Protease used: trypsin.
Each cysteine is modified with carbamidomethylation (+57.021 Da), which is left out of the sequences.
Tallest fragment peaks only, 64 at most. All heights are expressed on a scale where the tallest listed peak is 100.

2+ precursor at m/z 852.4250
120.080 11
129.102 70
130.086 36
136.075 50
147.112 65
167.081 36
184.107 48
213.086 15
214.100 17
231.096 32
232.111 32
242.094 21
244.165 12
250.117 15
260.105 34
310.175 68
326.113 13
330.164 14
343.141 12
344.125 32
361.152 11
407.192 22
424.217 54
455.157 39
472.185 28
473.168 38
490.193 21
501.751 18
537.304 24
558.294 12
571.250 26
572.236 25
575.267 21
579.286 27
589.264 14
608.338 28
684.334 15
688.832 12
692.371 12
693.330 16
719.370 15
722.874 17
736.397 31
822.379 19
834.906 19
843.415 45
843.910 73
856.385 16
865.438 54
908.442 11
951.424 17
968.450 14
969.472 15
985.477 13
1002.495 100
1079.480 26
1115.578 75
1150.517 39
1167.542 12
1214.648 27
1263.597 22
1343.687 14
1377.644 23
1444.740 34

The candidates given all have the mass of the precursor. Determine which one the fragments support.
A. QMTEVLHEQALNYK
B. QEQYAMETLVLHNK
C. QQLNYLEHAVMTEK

A, i.e. QMTEVLHEQALNYK. Count of matched b and y ions: 21 for A, 1 for B and 1 for C.

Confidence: 99%
Peak annotations:
- 129.10: y1-H2O
- 130.09: y1-NH3
- 136.08: imm Y
- 147.11: y1
- 213.09: internal TE-H2O
- 231.10: internal TE
- 232.11: a2
- 242.09: b2-H2O
- 260.11: b2
- 310.18: y2
- 330.16: internal TEV
- 343.14: b3-H2O
- 344.13: b3-NH3
- 361.15: b3
- 407.19: y3-NH3
- 424.22: y3
- 472.19: b4-H2O
- 473.17: b4-NH3
- 490.19: b4
- 501.75: y8++
- 537.30: y4
- 558.29: y9++
- 571.25: b5-H2O
- 572.24: b5-NH3
- 575.27: b10-H2O++
- 589.26: b5
- 608.34: y5
- 684.33: b6-H2O
- 688.83: b12-H2O++
- 719.37: y6-NH3
- 722.87: y12++
- 736.40: y6
- 822.38: b7-NH3
- 843.42: prec-H2O++
- 843.91: prec-NH3++
- 865.44: y7
- 951.42: b8-NH3
- 968.45: b8
- 985.48: y8-NH3
- 1002.50: y8
- 1079.48: b9-NH3
- 1115.58: y9
- 1150.52: b10-NH3
- 1167.54: b10
- 1214.65: y10
- 1263.60: b11-NH3
- 1343.69: y11
- 1377.64: b12-NH3
- 1444.74: y12